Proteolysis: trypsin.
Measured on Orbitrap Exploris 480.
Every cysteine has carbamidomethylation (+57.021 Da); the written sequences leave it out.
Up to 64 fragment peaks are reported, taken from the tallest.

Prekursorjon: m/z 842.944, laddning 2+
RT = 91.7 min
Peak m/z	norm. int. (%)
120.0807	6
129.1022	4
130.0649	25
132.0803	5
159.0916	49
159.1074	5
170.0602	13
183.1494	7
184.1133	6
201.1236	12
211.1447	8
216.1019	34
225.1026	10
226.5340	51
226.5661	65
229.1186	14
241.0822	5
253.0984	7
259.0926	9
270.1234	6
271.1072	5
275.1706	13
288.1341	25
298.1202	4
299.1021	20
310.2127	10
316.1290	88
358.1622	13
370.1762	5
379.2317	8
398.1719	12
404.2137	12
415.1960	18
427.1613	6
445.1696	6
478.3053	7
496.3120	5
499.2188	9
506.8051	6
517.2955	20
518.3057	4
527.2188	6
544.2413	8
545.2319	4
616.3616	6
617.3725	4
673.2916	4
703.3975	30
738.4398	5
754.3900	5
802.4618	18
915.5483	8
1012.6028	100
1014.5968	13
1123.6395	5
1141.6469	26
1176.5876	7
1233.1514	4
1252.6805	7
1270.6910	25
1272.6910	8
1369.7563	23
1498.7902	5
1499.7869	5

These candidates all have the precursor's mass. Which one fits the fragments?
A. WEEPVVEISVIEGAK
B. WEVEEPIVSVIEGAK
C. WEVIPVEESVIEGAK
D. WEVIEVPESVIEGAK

Final answer: B, WEVEEPIVSVIEGAK. Looking at matched b and y ions, we get 9 for A, 17 for B, 10 for C and 10 for D.

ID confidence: 99%
Peaks accounted for: y(10) 1012.6028 | b(2) 316.1290 | imm(W) 159.0916 | y(7) 703.3975 | y(11) 1141.6469 | y(12) 1270.6910 | a(2) 288.1341 | y(13) 1369.7563 | y(5) 517.2955 | b(3) 415.1960 | y(8) 802.4618 | internal EV 229.1186 | y(3) 275.1706 | internal EVE 358.1622 | y(4) 404.2137 | y(2)-NH3 201.1236 | internal PIV 310.2127 | internal EE 259.0926 | y(9) 915.5483 | b(4) 544.2413 | internal PI 211.1447 | internal PI-CO 183.1494 | y(12)-H2O 1252.6805 | y(10)^2+ 506.8051 | y(6) 616.3616 | internal PIVSV 496.3120 | y(14) M+1 1499.7869 | y(11)-H2O 1123.6395 | internal EE-H2O 241.0822 | y(14) 1498.7902 | b(2)-H2O 298.1202 | y(1)-H2O 129.1022 | b(5) 673.2916